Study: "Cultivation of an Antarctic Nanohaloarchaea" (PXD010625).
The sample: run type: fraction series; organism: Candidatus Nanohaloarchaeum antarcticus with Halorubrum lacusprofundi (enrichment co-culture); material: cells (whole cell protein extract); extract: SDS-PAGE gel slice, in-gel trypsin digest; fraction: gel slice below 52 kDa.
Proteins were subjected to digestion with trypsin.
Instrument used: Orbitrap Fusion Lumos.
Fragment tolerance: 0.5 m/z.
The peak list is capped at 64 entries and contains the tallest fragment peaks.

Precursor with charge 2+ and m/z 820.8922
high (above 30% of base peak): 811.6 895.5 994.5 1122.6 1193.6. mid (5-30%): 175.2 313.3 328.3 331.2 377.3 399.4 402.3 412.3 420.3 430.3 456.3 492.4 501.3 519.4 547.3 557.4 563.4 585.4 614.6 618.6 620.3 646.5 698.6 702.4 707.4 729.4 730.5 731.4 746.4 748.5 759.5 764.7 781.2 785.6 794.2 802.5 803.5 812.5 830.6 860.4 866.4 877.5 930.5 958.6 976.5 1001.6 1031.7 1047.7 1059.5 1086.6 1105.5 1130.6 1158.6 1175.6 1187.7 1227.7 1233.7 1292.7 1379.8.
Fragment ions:
377.3 → y3
492.4 → y4
563.4 → y5
620.3 → y6
748.5 → y7
895.5 → y8
994.5 → y9
1122.6 → y10
1193.6 → y11
1292.7 → y12
1379.8 → y13
175.2 → b2
519.4 → b6
746.4 → b8
731.4 → y7-NH3
877.5 → y8-H2O
1105.5 → y10-NH3
1175.6 → y11-H2O
331.2 → b4-H2O
430.3 → b5-H2O
501.3 → b6-H2O
729.4 → b8-NH3
420.3 → a5
811.6 → precursor-H2O^2
Top hit: SSSSVAQVFQGADTEK
Chance of being right: 0.99
Elemental formula: C68H109N19O28; Share of listed intensity explained: 54%; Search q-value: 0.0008; Neutral mass: 1639.770 Da; Order not shown by the fragments: T14-K16